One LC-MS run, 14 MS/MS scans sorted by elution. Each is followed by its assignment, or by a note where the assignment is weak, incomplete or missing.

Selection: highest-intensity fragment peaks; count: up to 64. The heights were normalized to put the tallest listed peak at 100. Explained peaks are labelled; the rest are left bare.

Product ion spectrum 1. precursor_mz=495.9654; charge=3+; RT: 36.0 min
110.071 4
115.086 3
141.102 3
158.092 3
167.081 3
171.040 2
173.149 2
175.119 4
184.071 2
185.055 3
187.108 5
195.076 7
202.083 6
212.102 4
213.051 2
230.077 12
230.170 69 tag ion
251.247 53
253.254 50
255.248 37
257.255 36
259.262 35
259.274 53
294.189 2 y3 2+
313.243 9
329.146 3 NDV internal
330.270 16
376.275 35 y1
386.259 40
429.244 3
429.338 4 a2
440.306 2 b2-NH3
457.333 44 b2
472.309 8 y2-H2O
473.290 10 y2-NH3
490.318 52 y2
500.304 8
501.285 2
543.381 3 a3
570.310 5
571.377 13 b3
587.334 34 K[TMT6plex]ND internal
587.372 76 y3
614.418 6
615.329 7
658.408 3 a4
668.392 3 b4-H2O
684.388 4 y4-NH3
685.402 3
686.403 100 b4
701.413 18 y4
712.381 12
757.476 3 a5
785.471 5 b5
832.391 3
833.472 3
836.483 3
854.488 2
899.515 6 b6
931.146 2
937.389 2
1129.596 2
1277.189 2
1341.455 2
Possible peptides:
  VK[TMT6plex]NDVNPNK[TMT6plex] (prob. 0.99)

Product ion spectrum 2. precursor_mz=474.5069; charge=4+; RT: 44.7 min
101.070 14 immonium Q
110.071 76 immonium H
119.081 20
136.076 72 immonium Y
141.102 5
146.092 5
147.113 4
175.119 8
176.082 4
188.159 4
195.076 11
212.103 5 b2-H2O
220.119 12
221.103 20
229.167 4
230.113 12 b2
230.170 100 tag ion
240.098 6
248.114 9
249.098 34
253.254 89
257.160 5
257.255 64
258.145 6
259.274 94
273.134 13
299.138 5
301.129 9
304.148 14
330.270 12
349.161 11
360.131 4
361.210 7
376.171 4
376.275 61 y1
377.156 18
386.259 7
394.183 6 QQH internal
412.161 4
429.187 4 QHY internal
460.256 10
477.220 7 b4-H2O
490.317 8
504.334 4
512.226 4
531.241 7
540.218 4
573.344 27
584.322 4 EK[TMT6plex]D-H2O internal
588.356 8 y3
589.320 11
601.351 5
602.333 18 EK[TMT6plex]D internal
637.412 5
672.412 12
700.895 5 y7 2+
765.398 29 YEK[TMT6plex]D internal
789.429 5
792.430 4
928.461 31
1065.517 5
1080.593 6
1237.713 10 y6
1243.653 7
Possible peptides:
  TQQHYYEK[TMT6plex]DPK[TMT6plex] (prob. 0.65)

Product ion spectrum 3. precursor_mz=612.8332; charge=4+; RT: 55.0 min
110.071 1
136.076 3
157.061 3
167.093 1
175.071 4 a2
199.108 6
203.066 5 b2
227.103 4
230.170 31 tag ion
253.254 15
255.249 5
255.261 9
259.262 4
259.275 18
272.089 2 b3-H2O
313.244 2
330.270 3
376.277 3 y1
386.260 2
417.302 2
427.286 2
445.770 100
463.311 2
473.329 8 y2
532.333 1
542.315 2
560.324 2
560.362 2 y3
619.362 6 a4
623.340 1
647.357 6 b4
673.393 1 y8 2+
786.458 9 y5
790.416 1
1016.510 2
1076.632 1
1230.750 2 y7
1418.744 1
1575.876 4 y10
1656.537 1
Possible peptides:
  SDSK[TMT6plex]PETEDSK[TMT6plex]PESPK[TMT6plex] (prob. 0.99)

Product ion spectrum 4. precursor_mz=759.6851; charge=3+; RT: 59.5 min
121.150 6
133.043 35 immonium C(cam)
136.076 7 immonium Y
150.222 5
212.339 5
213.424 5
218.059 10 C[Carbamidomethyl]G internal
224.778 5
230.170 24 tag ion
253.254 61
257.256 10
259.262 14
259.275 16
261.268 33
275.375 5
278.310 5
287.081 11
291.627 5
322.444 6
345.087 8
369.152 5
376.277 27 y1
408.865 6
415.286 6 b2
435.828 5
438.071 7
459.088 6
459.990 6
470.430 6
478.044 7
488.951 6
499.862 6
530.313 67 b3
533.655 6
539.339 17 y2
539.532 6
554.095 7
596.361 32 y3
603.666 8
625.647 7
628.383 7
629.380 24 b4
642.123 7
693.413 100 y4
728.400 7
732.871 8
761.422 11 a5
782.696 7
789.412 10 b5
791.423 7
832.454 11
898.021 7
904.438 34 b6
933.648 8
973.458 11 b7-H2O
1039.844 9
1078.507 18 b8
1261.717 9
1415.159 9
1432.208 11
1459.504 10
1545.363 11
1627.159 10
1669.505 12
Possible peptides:
  K[TMT6plex]GDVC[Carbamidomethyl]DSSC[Carbamidomethyl]GC[Carbamidomethyl]EPGYK[TMT6plex] (prob. 0.95)

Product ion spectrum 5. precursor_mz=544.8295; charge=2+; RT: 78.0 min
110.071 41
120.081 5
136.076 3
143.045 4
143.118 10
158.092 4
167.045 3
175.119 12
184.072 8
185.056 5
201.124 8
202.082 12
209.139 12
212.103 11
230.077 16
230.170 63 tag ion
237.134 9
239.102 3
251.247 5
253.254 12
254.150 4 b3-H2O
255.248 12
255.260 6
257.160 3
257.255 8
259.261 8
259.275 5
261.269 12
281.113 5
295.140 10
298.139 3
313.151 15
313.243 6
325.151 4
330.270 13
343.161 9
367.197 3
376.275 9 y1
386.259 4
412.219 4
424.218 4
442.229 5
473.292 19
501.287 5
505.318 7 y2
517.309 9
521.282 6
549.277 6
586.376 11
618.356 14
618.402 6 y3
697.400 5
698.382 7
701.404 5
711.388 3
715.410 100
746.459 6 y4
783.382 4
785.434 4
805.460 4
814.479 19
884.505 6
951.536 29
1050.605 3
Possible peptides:
  ASLAQLEK[TMT6plex] (prob. 0.70)

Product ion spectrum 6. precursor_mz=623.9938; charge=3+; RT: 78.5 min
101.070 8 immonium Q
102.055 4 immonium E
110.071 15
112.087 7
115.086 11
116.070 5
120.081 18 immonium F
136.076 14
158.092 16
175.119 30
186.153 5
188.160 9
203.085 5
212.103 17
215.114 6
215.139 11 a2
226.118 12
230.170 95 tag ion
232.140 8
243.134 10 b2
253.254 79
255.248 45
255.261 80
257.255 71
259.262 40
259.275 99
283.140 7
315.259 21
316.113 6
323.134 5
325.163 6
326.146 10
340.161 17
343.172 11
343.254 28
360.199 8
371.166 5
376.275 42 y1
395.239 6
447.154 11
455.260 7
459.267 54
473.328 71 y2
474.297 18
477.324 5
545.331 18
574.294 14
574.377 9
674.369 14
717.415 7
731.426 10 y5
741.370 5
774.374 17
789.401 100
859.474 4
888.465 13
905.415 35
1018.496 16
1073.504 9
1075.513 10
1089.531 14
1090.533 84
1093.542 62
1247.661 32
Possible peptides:
  IENPNQFAPQGSNPK[TMT6plex] (prob. 0.75)

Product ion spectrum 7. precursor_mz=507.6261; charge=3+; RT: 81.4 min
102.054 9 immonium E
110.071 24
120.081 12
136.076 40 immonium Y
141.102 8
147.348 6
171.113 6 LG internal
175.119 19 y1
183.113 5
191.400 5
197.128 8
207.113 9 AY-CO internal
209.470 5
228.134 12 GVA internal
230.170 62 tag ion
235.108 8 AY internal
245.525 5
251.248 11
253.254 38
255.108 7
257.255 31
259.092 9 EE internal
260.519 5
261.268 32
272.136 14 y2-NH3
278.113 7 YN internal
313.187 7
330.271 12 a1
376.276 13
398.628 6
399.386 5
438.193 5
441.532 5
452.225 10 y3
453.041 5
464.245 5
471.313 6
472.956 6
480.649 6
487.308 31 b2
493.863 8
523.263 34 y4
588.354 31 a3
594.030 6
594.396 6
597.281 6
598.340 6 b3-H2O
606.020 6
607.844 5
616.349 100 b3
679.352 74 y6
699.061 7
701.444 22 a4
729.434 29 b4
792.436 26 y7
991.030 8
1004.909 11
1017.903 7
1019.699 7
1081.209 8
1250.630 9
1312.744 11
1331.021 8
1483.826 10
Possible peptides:
  K[TMT6plex]EEILGVAYNR (prob. 0.95)

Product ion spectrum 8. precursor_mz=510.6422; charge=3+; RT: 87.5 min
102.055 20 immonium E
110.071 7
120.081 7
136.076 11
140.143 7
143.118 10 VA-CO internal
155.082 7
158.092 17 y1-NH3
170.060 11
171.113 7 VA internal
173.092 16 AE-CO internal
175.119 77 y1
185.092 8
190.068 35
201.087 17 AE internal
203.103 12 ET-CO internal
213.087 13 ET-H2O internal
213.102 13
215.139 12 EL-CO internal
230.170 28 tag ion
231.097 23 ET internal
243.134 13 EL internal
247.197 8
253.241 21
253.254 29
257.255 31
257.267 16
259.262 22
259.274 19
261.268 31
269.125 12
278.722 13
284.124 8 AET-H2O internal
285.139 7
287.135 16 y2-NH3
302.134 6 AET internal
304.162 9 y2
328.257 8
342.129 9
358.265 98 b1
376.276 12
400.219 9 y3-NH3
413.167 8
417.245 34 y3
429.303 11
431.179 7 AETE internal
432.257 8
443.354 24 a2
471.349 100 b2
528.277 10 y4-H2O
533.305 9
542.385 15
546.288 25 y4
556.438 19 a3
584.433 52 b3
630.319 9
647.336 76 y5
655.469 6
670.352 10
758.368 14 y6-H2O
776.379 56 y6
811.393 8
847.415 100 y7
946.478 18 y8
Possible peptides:
  [TMT6plex]-KLIVAETELER (prob. 0.75)
  K[TMT6plex]LIVAETELER (prob. 0.20)

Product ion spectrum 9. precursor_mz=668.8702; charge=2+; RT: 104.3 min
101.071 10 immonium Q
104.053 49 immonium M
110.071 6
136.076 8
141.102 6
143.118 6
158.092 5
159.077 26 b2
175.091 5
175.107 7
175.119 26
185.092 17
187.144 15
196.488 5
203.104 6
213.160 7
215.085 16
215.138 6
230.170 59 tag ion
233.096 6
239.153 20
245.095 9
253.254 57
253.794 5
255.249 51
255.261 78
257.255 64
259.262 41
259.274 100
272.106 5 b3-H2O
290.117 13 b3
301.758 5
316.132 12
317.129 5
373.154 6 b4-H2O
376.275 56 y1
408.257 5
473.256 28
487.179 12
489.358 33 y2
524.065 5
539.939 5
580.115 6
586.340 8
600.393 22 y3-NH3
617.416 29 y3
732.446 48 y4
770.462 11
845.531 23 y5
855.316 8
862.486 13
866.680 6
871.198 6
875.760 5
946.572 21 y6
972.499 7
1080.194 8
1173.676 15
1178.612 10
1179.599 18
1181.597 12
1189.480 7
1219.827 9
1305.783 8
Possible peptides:
  SAMTTLDQLK[TMT6plex] (prob. 0.99)

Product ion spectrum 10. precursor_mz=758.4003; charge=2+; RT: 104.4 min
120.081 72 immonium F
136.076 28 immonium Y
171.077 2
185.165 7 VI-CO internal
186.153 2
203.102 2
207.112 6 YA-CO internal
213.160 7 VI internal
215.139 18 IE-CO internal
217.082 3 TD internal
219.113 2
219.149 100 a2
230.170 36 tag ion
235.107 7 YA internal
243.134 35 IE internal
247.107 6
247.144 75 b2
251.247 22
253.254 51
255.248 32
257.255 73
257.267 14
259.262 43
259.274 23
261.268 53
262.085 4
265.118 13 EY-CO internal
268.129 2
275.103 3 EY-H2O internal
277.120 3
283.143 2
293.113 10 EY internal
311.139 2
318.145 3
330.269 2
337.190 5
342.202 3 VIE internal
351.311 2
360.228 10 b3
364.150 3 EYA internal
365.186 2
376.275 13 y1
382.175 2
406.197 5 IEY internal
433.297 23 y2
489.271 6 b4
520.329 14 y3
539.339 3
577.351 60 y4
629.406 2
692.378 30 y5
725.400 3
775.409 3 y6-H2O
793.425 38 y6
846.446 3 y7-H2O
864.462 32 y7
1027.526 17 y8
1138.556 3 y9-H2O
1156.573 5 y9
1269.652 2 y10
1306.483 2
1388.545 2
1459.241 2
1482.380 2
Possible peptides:
  FVIEYATDGSGK[TMT6plex] (prob. 0.99)

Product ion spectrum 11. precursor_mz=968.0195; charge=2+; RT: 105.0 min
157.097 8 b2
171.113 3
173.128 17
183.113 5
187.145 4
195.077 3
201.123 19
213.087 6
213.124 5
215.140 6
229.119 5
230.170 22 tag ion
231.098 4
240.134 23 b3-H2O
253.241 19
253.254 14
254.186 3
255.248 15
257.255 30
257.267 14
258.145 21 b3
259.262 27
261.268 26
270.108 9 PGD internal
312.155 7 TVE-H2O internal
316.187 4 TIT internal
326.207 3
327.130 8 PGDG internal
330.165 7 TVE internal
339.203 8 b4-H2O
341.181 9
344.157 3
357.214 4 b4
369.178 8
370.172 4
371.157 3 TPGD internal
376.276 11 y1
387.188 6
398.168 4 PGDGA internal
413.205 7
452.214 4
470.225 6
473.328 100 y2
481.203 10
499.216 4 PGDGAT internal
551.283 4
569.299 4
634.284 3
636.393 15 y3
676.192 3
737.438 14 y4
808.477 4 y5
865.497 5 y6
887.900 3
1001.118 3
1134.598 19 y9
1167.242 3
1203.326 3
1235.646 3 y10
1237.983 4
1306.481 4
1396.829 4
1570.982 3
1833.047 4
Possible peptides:
  GVTVETITPGDGATYPK[TMT6plex] (prob. 0.99)

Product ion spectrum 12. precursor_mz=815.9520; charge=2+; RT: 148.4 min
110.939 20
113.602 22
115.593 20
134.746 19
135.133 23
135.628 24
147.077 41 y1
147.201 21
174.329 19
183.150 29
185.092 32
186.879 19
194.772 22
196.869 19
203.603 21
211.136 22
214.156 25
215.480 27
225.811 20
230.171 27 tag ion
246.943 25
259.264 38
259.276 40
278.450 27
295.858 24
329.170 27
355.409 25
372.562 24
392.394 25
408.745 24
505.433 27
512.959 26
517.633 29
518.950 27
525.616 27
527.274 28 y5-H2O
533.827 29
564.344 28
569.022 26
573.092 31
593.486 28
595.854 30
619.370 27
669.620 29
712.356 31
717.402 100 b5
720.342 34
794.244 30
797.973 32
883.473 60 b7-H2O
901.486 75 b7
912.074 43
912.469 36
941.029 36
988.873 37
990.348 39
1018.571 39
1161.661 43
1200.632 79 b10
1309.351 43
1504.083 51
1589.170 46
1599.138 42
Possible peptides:
  [TMT6plex]-GEITSPSLADVAIQ at M+1 (prob. 0.45)

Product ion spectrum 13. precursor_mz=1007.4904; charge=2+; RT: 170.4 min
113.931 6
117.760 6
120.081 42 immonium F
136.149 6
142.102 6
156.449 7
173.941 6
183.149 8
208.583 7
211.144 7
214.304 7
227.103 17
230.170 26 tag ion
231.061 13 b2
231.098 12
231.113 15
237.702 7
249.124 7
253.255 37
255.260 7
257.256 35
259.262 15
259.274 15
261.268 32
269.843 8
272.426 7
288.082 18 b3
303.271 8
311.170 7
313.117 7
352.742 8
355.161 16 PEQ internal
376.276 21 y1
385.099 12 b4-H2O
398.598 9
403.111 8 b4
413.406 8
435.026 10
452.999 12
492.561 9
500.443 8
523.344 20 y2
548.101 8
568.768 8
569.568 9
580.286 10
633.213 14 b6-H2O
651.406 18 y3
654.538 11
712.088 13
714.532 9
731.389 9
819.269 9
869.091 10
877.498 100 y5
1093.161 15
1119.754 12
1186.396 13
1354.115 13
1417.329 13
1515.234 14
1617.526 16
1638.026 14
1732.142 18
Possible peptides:
  DDGDFTEFPLPEQFK[TMT6plex] (prob. 0.99)

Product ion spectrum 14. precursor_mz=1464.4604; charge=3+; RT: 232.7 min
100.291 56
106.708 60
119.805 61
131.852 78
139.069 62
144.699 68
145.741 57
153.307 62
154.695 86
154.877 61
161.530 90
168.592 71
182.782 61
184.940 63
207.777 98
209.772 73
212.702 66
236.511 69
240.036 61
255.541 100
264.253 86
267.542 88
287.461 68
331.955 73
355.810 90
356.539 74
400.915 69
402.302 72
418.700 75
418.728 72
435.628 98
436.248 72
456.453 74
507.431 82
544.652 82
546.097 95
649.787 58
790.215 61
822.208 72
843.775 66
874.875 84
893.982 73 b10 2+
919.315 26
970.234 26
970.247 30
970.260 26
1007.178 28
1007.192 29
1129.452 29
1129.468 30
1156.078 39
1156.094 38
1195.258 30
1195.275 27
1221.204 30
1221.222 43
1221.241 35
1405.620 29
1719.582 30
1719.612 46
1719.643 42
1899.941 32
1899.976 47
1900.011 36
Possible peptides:
  [TMT6plex]-FQK[TMT6plex]PFYWPFSSQVSTDSIEYAIYLQK[TMT6plex]RSMR at M+1 (prob. 0.55)
  [TMT6plex]-QEAPRPRPK[TMT6plex]AHLALGPTNSPGPK[TMT6plex]GQQNQGWC[Carbamidomethyl]VAR (prob. 0.10)

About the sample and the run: The sample was sourced from Mytilus galloprovincialis. Mediterranean mussels were challenged with waterborne Vibrio splendidus for 24 hours and hemolymph proteomes were compared with unchallenged controls. Hemocytes and serum were analysed separately, each as a TMT 10-plex of 5 control and 5 infected pools, fractionated into 8 high-pH fractions. Experimental condition: run type: fraction series; material: hemocytes; tmt mix: 5 control and 5 Vibrio splendidus infected pools; fraction: high pH fraction 3. Protease for the digest: trypsin. For these measurements the instrument was LTQ Orbitrap Elite.